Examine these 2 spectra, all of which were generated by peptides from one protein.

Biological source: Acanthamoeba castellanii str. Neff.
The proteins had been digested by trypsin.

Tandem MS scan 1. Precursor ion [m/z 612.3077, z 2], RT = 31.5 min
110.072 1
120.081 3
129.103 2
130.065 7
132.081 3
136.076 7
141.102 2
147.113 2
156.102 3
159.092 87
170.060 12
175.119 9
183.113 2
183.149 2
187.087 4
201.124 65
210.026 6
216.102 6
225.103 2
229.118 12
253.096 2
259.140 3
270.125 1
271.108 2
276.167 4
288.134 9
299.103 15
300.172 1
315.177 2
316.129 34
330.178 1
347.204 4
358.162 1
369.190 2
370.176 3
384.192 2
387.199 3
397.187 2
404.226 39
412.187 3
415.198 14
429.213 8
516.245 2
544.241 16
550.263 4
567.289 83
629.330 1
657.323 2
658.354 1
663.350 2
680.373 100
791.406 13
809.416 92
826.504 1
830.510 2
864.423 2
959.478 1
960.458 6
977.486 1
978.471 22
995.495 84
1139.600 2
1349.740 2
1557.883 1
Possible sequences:
1) DIWELYGATR (near certain, 99%)
Fragment annotation:
110.072 1 n/a
120.081 3 n/a
129.103 2 n/a
130.065 7 n/a
132.081 3 n/a
136.076 7 immonium Y
141.102 2 n/a
147.113 2 n/a
156.102 3 n/a
159.092 87 immonium W
170.060 12 n/a
175.119 9 y1
183.113 2 n/a
183.149 2 n/a
187.087 4 n/a
201.124 65 a2
210.026 6 n/a
216.102 6 n/a
225.103 2 n/a
229.118 12 b2
253.096 2 n/a
259.140 3 y2-NH3
270.125 1 n/a
271.108 2 n/a
276.167 4 y2
288.134 9 internal WE-CO
299.103 15 n/a
300.172 1 internal IW
315.177 2 n/a
316.129 34 internal WE
330.178 1 y3-NH3
347.204 4 y3
358.162 1 n/a
369.190 2 n/a
370.176 3 n/a
384.192 2 n/a
387.199 3 a3
397.187 2 b3-H2O
404.226 39 y4
412.187 3 n/a
415.198 14 b3
429.213 8 internal IWE
516.245 2 a4
544.241 16 b4
550.263 4 y5-NH3
567.289 83 y5
629.330 1 a5
657.323 2 b5
658.354 1 n/a
663.350 2 y6-NH3
680.373 100 y6
791.406 13 y7-H2O
809.416 92 y7
826.504 1 n/a
830.510 2 n/a
864.423 2 n/a
959.478 1 n/a
960.458 6 n/a
977.486 1 y8-H2O
978.471 22 y8-NH3
995.495 84 y8
1139.600 2 n/a
1349.740 2 n/a
1557.883 1 n/a

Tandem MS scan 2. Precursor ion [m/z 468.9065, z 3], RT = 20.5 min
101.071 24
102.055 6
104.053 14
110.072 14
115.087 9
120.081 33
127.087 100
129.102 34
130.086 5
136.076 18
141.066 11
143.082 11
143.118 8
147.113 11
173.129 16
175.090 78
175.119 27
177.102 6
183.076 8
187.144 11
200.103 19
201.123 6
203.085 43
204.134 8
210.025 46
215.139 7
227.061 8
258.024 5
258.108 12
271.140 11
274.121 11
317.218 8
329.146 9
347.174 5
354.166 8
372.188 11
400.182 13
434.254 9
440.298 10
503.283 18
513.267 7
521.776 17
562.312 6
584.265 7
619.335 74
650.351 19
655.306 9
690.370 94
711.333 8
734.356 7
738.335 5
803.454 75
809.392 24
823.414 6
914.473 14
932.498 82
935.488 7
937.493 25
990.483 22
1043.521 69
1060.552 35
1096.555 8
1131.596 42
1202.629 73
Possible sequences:
1) AMAAQELAGQMKR (near certain, 99%)
Fragment annotation:
101.071 24 immonium Q
102.055 6 immonium E
104.053 14 immonium M
110.072 14 n/a
115.087 9 internal AA-CO
120.081 33 n/a
127.087 100 n/a
129.102 34 n/a
130.086 5 n/a
136.076 18 n/a
141.066 11 n/a
143.082 11 internal AA
143.118 8 n/a
147.113 11 n/a
173.129 16 n/a
175.090 78 a2
175.119 27 y1
177.102 6 n/a
183.076 8 n/a
187.144 11 n/a
200.103 19 internal AQ
201.123 6 n/a
203.085 43 b2
204.134 8 n/a
210.025 46 n/a
215.139 7 n/a
227.061 8 n/a
258.024 5 n/a
258.108 12 internal QE
271.140 11 internal AAQ
274.121 11 b3
317.218 8 n/a
329.146 9 internal AQE
347.174 5 n/a
354.166 8 n/a
372.188 11 n/a
400.182 13 internal AAQE
434.254 9 y3
440.298 10 n/a
503.283 18 n/a
513.267 7 n/a
521.776 17 y9-H2O^2
562.312 6 y4
584.265 7 n/a
619.335 74 y5
650.351 19 n/a
655.306 9 n/a
690.370 94 y6
711.333 8 n/a
734.356 7 n/a
738.335 5 n/a
803.454 75 y7
809.392 24 n/a
823.414 6 n/a
914.473 14 n/a
932.498 82 y8
935.488 7 n/a
937.493 25 n/a
990.483 22 n/a
1043.521 69 y9-NH3
1060.552 35 y9
1096.555 8 n/a
1131.596 42 y10
1202.629 73 y11

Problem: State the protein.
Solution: Uncharacterized protein (ACA1_142840, L8HBI7).

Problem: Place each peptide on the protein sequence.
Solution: AMAAQELAGQMKR (325-337), DIWELYGATR (355-364).

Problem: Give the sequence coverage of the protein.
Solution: The sequence coverage is 23 of 452 residues, equal to 5%.